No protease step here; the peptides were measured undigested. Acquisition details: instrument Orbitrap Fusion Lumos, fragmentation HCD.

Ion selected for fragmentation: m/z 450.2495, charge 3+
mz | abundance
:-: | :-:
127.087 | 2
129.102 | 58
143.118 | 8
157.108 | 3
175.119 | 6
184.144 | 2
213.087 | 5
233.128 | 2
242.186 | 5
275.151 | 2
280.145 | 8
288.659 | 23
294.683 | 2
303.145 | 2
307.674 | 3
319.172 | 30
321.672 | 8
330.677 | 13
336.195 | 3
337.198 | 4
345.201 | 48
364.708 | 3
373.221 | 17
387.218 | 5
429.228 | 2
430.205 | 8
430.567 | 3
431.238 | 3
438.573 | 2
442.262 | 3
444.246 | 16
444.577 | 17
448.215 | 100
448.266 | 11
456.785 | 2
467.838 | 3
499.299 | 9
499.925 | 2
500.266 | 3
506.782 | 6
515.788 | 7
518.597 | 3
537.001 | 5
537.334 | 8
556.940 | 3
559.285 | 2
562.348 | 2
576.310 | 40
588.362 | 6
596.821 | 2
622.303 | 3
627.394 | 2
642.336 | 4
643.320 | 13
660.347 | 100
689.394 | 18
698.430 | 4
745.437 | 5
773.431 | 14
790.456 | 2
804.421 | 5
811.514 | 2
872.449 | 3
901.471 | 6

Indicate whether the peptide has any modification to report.
Nope.

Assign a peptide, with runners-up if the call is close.
  RYKPDLKEGSR, almost certain

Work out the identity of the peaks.
157.11 -> y1-18, 175.12 -> y1, 213.09 -> PD internal, 242.19 -> LK internal, 280.15 -> y5-17(2+), 288.66 -> y5(2+), 303.15 -> b2-17, 319.17 -> y3, 321.67 -> b5-18(2+), 330.68 -> b5(2+), 336.20 -> y6-18(2+), 345.20 -> y6(2+), 387.22 -> b6(2+), 430.21 -> y4-18, 431.24 -> b3-17, 442.26 -> b7-18(2+), 444.25 -> precursor-18(3+), 444.58 -> precursor-17(3+), 448.22 -> y4, 448.27 -> b3, 506.78 -> b8-18(2+), 515.79 -> b8(2+), 559.29 -> y5-17, 576.31 -> y5, 596.82 -> y10(2+), 642.34 -> b5-18, 643.32 -> b5-17, 660.35 -> b5, 689.39 -> y6, 745.44 -> a6, 773.43 -> b6, 804.42 -> y7, 901.47 -> y8

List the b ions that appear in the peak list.
b3, b5, b6 and b8.

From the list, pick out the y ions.
y1, y3, y4, y5, y6, y7, y8 and y10.